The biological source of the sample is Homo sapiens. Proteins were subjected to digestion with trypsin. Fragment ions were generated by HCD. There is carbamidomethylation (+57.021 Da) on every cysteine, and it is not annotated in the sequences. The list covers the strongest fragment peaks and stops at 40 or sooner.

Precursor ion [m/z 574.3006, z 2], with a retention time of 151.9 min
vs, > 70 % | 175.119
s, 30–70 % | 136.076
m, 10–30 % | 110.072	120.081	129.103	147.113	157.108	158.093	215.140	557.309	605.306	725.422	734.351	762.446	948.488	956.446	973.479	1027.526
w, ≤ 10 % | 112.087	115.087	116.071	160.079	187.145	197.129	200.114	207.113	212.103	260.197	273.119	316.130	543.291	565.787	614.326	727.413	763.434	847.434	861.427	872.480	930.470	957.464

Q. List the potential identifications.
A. (carb)-RTIEALMDR (99%)

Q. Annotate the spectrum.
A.
mz,ion
112.087,Imm-R-NH3
157.108,y1-H2O
158.093,y1-NH3
175.119,y1
187.145,internal TI-CO
197.129,internal TI-H2O
200.114,b1
215.140,internal TI
273.119,y2-NH3
543.291,b4
565.787,p-NH3 2+
605.306,y5
614.326,b5
727.413,b6
734.351,y6
847.434,y7
930.470,y8-H2O
948.488,y8
956.446,b8-NH3
973.479,b8

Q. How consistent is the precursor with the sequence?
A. Against the calculated m/z of 574.2980, the error is +4.4 ppm.

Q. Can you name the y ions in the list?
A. y1, y5, y6, y7 and y8.